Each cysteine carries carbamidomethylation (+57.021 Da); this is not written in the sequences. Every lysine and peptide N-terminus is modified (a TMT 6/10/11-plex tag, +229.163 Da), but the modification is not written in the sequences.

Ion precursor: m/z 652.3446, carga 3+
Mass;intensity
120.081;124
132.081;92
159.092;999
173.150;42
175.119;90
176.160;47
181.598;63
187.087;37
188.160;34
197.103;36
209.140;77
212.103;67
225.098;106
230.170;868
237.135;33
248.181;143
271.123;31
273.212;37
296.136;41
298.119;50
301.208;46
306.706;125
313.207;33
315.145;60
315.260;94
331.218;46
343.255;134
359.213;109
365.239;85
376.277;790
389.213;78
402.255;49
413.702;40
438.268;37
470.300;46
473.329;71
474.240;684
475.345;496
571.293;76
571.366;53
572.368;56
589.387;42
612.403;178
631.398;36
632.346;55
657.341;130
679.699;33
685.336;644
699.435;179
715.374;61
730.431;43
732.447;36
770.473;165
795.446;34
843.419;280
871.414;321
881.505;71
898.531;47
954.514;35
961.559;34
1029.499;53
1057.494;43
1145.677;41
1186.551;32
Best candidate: EDPNWWQASHVK, near certain, 99%
Modified residues: only the fixed ones
Formula: C84[13C]8H133N21[15N]2O24
Monoisotopic mass: 1954.0103 Da
Matched intensity: 76%
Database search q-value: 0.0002
Source protein: Protein associated with LIN7 2, MAGUK p55 family member (Pals2, B5DFE0)
Residues: 281-292
Protein's organism: Rattus norvegicus
Interpreted peaks:
- 376.28: y1
- 475.35: y2
- 612.40: y3
- 306.71: y3^2
- 699.44: y4
- 770.47: y5
- 898.53: y6
- 359.21: b1
- 474.24: b2
- 571.29: b3
- 685.34: b4
- 871.41: b5
- 1057.49: b6
- 881.51: y6-NH3
- 331.22: a1
- 657.34: a4
- 843.42: a5
- 1029.50: a6
- 197.10: internal-SH-CO
- 209.14: internal-HV-CO
- 212.10: internal-PN
- 225.10: internal-SH
- 237.14: internal-HV
- 296.14: internal-ASH
- 315.15: internal-WQ
- 159.09: immonium W
- 230.17: intact tag

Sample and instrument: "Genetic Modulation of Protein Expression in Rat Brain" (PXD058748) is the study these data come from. Derived from Rattus norvegicus. Experimental condition: material: whole brain. Proteins were proteolysed with trypsin. The measurements used Orbitrap Fusion as the mass spectrometer and HCD for fragmentation.